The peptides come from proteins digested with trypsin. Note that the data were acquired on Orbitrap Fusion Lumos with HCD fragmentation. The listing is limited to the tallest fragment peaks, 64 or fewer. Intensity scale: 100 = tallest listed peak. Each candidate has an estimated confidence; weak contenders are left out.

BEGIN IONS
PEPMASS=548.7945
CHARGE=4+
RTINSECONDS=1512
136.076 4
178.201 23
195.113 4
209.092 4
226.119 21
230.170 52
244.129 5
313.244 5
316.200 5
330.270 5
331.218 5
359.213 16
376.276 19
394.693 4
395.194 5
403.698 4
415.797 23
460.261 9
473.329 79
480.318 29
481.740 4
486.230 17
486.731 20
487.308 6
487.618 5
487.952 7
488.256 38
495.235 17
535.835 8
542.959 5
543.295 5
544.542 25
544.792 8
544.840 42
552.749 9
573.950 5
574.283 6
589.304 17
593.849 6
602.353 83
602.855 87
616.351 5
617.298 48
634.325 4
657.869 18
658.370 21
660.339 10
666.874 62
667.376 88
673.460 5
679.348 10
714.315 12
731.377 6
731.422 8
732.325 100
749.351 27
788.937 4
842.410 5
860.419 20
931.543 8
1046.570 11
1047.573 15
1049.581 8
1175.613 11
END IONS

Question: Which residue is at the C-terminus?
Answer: K (lysine).

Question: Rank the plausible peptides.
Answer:
1. EEEDK[+229.1629]EDEEK[+229.1629]PK[+229.1629] (99%)

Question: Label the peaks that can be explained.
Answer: 376.276 y1, 473.329 y2, 415.797 y3^2+, 480.318 y4^2+, 544.840 y5^2+, 602.353 y6^2+, 666.874 y7^2+, 860.419 b5, 495.235 b6^2+, 552.749 b7^2+, 573.950 b10^3+, 535.835 y5-18^2+, 657.869 y7-18^2+, 842.410 b5-18, 486.230 b6-18^2+, 544.542 precursor-17^4+, 616.351 int(EEK[+229.1629]), 731.377 int(EEDK[+229.1629]), 230.170 cleaved tag, 486.731 b6-18^2+ 13C, 544.792 precursor-17^4+ 13C, 574.283 b10^3+ 13C, 602.855 y6^2+ 13C, 658.370 y7-18^2+ 13C, 667.376 y7^2+ 13C

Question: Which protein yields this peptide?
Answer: Heat shock protein HSP 90-beta (Hsp90ab1, P11499), residues 238 to 249.